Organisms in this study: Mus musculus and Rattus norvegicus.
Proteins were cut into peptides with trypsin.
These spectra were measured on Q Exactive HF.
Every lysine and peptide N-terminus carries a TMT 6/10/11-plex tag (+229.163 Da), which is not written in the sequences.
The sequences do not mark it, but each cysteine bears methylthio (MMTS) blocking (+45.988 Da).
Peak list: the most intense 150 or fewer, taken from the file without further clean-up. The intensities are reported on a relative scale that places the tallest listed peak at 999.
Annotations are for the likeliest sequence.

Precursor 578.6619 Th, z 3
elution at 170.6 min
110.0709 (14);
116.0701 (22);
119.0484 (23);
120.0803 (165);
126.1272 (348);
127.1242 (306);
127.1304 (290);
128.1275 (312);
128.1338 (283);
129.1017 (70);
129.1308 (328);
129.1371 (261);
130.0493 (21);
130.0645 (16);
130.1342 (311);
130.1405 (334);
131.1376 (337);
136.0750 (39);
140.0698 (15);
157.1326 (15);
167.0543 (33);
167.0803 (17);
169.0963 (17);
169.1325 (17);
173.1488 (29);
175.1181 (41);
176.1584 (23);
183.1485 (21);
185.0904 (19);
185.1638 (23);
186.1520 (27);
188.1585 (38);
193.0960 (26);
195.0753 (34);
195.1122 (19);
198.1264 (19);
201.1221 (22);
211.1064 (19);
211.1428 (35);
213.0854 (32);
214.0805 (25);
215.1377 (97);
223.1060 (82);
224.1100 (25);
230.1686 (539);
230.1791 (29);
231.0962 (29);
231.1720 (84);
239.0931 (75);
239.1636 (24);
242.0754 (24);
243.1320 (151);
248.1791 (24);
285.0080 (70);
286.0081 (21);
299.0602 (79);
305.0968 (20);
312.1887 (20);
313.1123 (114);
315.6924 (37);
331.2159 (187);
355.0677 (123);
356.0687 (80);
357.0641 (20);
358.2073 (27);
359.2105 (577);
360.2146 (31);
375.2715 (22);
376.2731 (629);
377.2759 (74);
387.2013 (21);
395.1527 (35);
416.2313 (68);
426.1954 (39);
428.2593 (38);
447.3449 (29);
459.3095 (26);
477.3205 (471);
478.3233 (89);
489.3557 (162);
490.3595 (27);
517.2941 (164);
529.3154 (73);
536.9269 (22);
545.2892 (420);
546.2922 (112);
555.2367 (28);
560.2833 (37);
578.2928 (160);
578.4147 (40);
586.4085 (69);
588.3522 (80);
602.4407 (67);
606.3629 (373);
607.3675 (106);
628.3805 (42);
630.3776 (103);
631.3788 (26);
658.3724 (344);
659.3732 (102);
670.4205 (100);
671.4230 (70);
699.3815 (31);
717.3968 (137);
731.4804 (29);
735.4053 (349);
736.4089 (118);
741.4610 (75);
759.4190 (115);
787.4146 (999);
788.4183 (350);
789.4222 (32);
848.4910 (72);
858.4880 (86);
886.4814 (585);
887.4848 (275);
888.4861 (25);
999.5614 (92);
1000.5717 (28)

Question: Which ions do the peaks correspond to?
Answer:
126.13 → tag reporter
127.12 → tag reporter
127.13 → tag reporter
128.13 → tag reporter
128.13 → tag reporter
129.13 → tag reporter
129.14 → tag reporter
130.13 → tag reporter
130.14 → tag reporter
131.14 → tag reporter
213.09 → internal-ET-H2O
215.14 → internal-LE-CO
230.17 → cleaved tag
231.10 → internal-ET
231.17 → cleaved tag 13C
239.16 → y_2++
243.13 → internal-LE
331.22 → a_1+
359.21 → b_1+
360.21 → b_1+ 13C
376.27 → y_1+
377.28 → y_1+ 13C
416.23 → y_5-NH3++
459.31 → y_2-H2O+
477.32 → y_2+
478.32 → y_2+ 13C
517.29 → a_2+
545.29 → b_2+
546.29 → b_2+ 13C
588.35 → y_3-H2O+
606.36 → y_3+
607.37 → y_3+ 13C
630.38 → a_3+
631.38 → a_3+ 13C
658.37 → b_3+
659.37 → b_3+ 13C
717.40 → y_4-H2O+
735.41 → y_4+
736.41 → y_4+ 13C
759.42 → a_4+
787.41 → b_4+
788.42 → b_4+ 13C
789.42 → b_4+ 13C2
848.49 → y_5+
858.49 → a_5+
886.48 → b_5+
887.48 → b_5+ 13C
888.49 → b_5+ 13C2
999.56 → b_6+
1000.57 → b_6+ 13C

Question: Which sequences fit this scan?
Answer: EWLEVLEETK (99%)

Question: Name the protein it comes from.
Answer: Exocyst complex component 8 (Exoc8, Q6PGF7, Mus musculus), residues 263 to 272; the same sequence is also encoded elsewhere (other genes: 1).